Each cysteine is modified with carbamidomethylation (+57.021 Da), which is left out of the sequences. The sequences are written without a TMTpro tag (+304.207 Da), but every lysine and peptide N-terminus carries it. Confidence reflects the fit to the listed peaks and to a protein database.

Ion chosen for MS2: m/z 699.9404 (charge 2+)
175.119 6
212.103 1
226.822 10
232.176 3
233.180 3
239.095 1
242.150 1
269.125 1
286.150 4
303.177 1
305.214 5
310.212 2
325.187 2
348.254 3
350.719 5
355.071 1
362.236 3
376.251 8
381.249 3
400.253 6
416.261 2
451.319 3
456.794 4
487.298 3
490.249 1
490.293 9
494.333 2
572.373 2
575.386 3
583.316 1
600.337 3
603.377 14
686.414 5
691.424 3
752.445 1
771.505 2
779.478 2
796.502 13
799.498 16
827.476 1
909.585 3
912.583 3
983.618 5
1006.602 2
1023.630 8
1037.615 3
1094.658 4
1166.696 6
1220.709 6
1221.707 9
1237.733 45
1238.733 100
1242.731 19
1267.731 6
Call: ANLPVLAIQR
Confidence: 0.99
Modifications: only the fixed ones; Elemental formula: C57[13C]7H112N16[15N]2O16; Explained intensity: 32%; Bonds covered: 8 of 9; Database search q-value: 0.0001; Neutral mass: 1397.866 Da; Order not shown by the fragments: P4-V5
Identified fragments: y1 = 175.119; y2 = 303.177; y3 = 416.261; y4 = 487.298; y7 = 796.502; y8 = 909.585; y9 = 1023.630; b1 = 376.251; b2 = 490.293; b3 = 603.377; b5 = 799.498; b6 = 912.583; b7 = 983.618; y2-17 = 286.150; y7-17 = 779.478; y9-17 = 1006.602; a1 = 348.254; a3 = 575.386; a5 = 771.505; prec-17^2 = 691.424; internal-LPV = 310.212; internal-NLP = 325.187; internal-PVLA = 381.249; internal-PVLAI = 494.333; whole tag = 305.214
Likely interfering peptide: GPLNLPNLTR [z=2] - b3 = 572.373; b4 = 686.414; y7 = 827.476; y9 = 1037.615

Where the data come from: For digestion, trypsin was used. Analysis was carried out on Orbitrap Fusion Lumos.